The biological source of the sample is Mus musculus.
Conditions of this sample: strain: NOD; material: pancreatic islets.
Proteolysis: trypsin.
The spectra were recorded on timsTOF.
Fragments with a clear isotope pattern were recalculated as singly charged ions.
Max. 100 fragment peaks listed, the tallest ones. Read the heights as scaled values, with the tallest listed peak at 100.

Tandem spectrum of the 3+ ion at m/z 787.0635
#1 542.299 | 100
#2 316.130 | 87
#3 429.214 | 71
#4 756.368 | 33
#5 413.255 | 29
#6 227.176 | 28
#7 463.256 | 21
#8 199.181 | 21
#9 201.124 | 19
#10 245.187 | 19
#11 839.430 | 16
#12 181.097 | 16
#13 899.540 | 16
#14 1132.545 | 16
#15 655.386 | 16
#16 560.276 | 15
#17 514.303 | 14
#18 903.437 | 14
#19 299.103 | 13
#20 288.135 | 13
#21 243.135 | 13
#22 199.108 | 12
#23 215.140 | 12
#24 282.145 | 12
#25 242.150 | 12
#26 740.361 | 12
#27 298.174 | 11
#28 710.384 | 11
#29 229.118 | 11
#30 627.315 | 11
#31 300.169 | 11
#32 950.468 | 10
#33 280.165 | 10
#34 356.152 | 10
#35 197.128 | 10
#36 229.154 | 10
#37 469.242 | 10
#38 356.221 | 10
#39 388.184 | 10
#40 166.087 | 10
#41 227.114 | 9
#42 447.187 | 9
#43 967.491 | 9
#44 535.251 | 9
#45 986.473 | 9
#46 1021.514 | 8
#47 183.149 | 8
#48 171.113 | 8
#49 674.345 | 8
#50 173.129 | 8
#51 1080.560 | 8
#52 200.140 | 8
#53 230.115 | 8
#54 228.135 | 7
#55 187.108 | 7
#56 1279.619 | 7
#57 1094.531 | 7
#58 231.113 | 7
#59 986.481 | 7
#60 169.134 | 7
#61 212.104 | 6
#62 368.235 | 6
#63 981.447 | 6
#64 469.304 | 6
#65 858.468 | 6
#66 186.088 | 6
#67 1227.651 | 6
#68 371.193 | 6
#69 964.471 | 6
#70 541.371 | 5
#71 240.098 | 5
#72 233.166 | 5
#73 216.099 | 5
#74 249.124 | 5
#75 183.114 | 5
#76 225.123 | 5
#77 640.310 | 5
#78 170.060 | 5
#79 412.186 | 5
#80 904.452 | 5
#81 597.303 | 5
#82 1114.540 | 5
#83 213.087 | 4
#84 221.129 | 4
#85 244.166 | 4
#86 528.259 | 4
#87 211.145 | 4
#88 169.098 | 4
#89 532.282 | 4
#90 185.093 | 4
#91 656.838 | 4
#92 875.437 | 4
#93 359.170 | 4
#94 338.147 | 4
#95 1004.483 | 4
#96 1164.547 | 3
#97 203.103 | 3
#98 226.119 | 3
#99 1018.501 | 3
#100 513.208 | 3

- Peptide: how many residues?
  A total of 19 residues.

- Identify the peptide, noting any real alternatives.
  HLNYVEFTQFLQELQLEHA (near certain, 99%)

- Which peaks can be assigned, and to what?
  226.119 -> y4-H2O 2+, 227.114 -> y2, 338.147 -> y3-H2O, 356.152 -> y3, 469.242 -> y4, 528.259 -> b4, 532.282 -> y9-NH3 2+, 597.303 -> y5, 640.310 -> b10 2+, 710.384 -> y6, 756.368 -> b6, 839.430 -> y7, 875.437 -> a7, 903.437 -> b7, 950.468 -> y8-NH3, 967.491 -> y8, 986.473 -> b8-H2O, 1004.483 -> b8, 1080.560 -> y9, 1114.540 -> b9-H2O, 1132.545 -> b9, 1227.651 -> y10, 1279.619 -> b10

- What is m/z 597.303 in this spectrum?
  It is y5 at m/z 597.303: the last 5 residues (QLEHA), charge 1+.

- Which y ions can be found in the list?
  y2, y3, y4, y5, y6, y7, y8, y9 and y10.

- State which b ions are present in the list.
  b4, b6, b7, b8, b9 and b10.